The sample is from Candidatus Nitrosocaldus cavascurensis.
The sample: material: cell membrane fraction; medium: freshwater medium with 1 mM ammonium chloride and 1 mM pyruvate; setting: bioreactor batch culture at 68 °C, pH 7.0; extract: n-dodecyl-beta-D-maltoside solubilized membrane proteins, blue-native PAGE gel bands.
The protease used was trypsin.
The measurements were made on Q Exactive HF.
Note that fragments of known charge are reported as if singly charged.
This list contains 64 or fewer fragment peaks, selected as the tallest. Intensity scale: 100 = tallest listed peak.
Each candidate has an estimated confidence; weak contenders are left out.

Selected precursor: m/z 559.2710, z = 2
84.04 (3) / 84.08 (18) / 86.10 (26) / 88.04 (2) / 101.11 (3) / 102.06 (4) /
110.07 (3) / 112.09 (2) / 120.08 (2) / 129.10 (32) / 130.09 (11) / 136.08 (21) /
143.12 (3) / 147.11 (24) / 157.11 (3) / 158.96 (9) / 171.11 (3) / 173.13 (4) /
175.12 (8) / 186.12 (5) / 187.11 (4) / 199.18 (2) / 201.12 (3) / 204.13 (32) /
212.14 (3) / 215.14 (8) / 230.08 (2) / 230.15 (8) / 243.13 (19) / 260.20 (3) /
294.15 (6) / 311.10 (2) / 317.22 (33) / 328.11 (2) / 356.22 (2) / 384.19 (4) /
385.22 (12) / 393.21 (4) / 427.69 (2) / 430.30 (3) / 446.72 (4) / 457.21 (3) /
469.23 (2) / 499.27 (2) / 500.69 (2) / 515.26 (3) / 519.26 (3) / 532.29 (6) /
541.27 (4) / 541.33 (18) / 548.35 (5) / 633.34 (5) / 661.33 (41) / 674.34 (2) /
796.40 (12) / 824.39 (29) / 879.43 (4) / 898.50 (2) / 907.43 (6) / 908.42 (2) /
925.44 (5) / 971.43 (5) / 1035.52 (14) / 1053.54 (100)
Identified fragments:
* 147.11 = y1 +K
* 294.15 = y2 +M[+15.9949]
* 457.21 = y3 +Y
* 385.22 = b3 +RID
* 532.29 = b4 +F
* 661.33 = b5 +E
* 824.39 = b6 +Y
* 971.43 = b7 +M[+15.9949]
* 129.10 = y1-H2O
* 130.09 = y1-NH3
* 230.15 = y2-CH4SO
* 393.21 = y3-CH4SO
* 515.26 = b4-NH3
* 907.43 = b7-CH4SO
* 633.34 = a5
* 796.40 = a6
* 84.04 = imm(E-H2O)
* 84.08 = imm(K-NH3)
* 86.10 = imm(L/I)
* 88.04 = imm(D)
* 101.11 = imm(K)
* 102.06 = imm(E)
* 112.09 = imm(R-NH3)
* 120.08 = imm(F)
* 136.08 = imm(Y)
What it could be: {"RIDFEYM[+15.9949]K": "secure, 99%"}
Elemental formula: C50H76N12O15S
Calculated monoisotopic mass: 1116.5274 Da
Mass error: +0.1 ppm
Intensity explained: 46%
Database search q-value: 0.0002
Source protein: Putative electron-transfer flavoprotein /FAD-dependent / fixCX-like protein (fixC, A0A2K5AT32)
Taxon: Candidatus Nitrosocaldus
Observed mass: 1116.527 Da
Stretches of unproven order: R1-D3